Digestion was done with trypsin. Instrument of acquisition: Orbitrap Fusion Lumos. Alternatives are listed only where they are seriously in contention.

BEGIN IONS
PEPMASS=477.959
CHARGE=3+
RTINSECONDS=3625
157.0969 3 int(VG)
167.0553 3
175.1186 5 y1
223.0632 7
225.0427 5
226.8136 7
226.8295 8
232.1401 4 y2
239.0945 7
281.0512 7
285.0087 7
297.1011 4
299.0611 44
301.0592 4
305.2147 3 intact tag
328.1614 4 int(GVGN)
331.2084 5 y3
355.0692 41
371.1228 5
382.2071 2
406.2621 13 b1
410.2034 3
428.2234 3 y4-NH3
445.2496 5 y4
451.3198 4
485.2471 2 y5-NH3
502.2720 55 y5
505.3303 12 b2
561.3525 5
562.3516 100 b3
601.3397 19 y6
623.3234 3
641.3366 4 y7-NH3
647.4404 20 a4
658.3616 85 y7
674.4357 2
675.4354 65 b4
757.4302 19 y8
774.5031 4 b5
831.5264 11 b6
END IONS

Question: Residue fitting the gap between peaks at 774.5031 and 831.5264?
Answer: The difference is 57.0233, which corresponds to glycine (G), residue mass 57.0215.

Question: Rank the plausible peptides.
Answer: [TMTpro]-TVGIVGVGNVGR - almost certain, 99%